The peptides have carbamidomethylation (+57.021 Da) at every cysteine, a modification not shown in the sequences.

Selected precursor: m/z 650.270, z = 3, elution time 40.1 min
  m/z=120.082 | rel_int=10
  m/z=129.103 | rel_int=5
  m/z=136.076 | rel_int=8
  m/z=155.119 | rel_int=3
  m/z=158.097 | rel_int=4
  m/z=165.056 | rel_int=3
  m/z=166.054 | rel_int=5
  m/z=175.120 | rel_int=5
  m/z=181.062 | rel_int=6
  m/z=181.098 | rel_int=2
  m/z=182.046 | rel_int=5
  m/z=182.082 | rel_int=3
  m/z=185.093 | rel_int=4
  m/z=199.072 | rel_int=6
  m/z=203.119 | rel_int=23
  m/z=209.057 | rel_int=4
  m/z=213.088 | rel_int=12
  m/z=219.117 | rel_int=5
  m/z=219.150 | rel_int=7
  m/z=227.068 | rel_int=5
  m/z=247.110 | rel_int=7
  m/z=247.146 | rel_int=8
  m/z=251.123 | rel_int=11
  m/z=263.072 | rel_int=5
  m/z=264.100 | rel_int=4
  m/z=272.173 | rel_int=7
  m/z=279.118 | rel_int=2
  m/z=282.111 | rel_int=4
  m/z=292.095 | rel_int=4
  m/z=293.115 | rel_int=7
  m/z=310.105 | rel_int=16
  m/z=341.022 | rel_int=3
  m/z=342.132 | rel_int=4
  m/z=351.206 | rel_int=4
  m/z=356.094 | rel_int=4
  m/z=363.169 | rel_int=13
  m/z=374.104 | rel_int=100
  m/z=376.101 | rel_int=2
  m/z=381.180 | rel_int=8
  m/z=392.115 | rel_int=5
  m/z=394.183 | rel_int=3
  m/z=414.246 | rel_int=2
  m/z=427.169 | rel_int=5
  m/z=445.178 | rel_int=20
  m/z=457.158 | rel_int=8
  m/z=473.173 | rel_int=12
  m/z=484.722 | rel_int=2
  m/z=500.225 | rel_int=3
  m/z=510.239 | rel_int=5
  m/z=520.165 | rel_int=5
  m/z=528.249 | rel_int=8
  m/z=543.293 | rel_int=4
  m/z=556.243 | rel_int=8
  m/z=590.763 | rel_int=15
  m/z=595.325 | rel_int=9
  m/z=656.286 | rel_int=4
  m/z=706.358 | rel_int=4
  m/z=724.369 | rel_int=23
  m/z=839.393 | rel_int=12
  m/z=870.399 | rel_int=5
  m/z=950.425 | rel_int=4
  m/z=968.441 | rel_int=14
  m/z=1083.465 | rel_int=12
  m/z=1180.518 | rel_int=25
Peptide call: EDM(ox)VFMPDEDERKEY
Confidence: 0.99
Mods: oxidation on M3
Molecular formula: C82H121N19O32S2
Matched intensity: 64%
Bond coverage: 9 of 14
Measured neutral mass: 1947.788 Da
Ions assigned: 182.082 [y1] | 595.325 [y4] | 724.369 [y5] | 839.393 [y6] | 968.441 [y7] | 484.722 [y7(2+)] | 1083.465 [y8] | 1180.518 [y9] | 590.763 [y9(2+)] | 656.286 [y10(2+)] | 392.115 [b3] | 293.115 [y2-H2O] | 706.358 [y5-H2O] | 950.425 [y7-H2O] | 227.068 [b2-H2O] | 374.104 [b3-H2O] | 473.173 [b4-H2O] | 185.093 [PD-CO internal] | 213.088 [PD internal] | 219.117 [M(ox)V-CO internal] | 219.150 [VF-CO internal] | 247.110 [M(ox)V internal] | 247.146 [VF internal] | 251.123 [FM-CO internal] | 263.072 [DM(ox) internal] | 279.118 [FM internal] | 342.132 [PDE internal] | 394.183 [M(ox)VF internal] | 414.246 [ERK internal] | 457.158 [PDED internal] | 543.293 [ERKE internal] | 120.082 [imm(F)] | 136.076 [imm(Y)]

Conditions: The biological source of the sample is Homo sapiens. These are HCD spectra.